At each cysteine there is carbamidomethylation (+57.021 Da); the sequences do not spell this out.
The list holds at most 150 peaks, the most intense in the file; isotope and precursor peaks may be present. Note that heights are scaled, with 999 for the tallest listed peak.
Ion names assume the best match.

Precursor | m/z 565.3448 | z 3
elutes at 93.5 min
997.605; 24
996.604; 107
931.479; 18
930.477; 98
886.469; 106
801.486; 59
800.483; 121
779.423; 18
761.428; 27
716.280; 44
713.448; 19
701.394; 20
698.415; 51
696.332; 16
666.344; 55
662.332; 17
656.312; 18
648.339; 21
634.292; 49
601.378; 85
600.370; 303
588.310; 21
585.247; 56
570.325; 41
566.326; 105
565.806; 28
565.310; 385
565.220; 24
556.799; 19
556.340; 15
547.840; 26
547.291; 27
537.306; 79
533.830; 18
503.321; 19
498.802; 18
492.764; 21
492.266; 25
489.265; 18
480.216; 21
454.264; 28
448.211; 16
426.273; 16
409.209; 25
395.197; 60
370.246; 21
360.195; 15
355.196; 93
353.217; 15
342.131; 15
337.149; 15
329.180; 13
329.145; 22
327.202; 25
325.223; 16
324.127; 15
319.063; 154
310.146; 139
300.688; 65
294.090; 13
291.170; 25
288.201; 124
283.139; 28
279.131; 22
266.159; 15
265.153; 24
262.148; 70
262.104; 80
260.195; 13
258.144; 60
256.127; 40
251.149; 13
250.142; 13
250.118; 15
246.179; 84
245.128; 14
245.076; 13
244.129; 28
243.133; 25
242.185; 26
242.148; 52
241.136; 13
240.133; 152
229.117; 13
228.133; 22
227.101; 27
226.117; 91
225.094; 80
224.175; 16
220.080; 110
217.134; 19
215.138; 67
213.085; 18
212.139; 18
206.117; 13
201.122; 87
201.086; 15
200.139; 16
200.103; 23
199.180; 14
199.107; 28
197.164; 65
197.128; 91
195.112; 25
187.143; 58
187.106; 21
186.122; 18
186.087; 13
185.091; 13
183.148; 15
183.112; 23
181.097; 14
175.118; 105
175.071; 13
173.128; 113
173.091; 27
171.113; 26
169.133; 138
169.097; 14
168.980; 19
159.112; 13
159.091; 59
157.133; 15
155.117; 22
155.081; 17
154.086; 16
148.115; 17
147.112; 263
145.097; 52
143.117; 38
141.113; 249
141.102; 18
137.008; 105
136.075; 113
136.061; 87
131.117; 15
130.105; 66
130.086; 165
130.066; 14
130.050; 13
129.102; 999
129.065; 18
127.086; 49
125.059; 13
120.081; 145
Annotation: y1 at 147.11 | y2 at 246.18 | y3 2+ at 173.13 | y5 at 503.32 | y6 at 600.37 | y6 2+ at 300.69 | y7 at 713.45 | y8 at 800.48 | y10 at 996.60 | y10 2+ at 498.80 | b2 at 242.19 | b3 at 370.25 | b5 at 570.33 | b6 at 698.42 | y1-H2O at 129.10 | y1-NH3 at 130.09 | b2-H2O at 224.18 | b3-NH3 at 353.22 | b4-H2O 2+ at 212.14 | internal SAV-H2O at 240.13 | internal PSA at 256.13 | internal SAV at 258.14 | internal KPV at 325.22 | internal QAE at 329.15 | internal AEK at 329.18 | internal EKP at 355.20 | internal EKPV at 454.26 | y1 13C at 148.12 | internal SAV-H2O 13C at 241.14 | y6 13C at 601.38 | y8 13C at 801.49 | y10 13C at 997.61
Ranked matches:
1. KIQAEKPVSIPSAVVK, probability 0.99
Formula: C77H136N20O22
Calculated monoisotopic mass: 1693.0138 Da
Precursor error: -0.7 ppm
Backbone bonds with an ion: 11 of 15
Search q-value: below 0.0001
Measured neutral mass: 1693.013 Da

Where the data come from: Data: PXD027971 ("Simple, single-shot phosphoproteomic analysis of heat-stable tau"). The study covers Macaca mulatta and Rattus norvegicus. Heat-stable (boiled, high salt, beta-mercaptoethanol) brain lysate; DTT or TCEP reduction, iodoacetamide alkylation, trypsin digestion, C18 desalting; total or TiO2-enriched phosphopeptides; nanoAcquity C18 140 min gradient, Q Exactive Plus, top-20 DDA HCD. The sample: material: dorsolateral prefrontal cortex; time: 28.6 years of age; age group: aged; extract: heat-stable fraction, total lysate (unenriched). The enzyme used for digestion was trypsin.